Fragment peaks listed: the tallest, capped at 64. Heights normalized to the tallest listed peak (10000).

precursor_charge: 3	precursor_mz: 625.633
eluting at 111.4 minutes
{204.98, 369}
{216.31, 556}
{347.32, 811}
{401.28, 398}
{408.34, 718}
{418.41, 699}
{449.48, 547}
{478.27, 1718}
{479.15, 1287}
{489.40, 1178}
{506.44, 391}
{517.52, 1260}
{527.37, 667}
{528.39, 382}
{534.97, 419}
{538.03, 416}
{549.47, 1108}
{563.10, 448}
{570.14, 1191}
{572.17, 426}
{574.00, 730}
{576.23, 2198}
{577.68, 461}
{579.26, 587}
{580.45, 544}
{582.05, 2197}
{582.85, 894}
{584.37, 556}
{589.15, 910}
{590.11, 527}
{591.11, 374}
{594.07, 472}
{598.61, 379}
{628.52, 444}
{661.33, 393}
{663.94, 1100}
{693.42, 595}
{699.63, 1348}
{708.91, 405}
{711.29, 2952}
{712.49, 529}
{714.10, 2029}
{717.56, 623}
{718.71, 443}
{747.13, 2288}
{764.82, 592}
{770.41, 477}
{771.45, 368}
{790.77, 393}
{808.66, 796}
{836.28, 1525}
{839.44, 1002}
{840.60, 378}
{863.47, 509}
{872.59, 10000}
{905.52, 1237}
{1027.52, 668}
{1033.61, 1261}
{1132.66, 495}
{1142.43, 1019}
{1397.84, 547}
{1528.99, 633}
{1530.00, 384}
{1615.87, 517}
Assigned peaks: y_3 = 347.32; y_4 = 478.27; y_5 = 549.47; y_13(2+) = 714.10; y_15(2+) = 836.28; b_2 = 204.98; b_6 = 711.29; b_7 = 839.44; b_9 = 1027.52; b_10 = 1142.43; b_11(2+) = 628.52; b_12(2+) = 663.94; b_13 = 1397.84; b_13(2+) = 699.63; b_14(2+) = 764.82; b_15 = 1615.87; b_15(2+) = 808.66; b_16(2+) = 872.59; y_11-18(2+) = 574.00; b_6-18 = 693.42; b_16-18(2+) = 863.47; b_7 M+1 = 840.60
Sequences that fit:
1. GFEDYVQSTDIAAMSKL (prob. 99%)
Mods: none
Formula: C82H127N19O29S
Calculated mass: 1873.8768 Da
Backbone bonds with an ion: 12 of 16
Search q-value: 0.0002
Protein: Elongation factor 1-beta (tef5, O74173)
Location: 198-214
Taxon: Schizosaccharomyces pombe
Precursor neutral mass: 1873.877 Da

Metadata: Source species: Schizosaccharomyces pombe OY26. Experimental condition: strain: oy26; material: whole cell lysate; extract: in-gel digest with GluC. Enzyme used for proteolysis: Glu-C. Which instrument and fragmentation? LTQ Orbitrap Elite and CID. The fragment scans are low resolution (about ±0.5 m/z).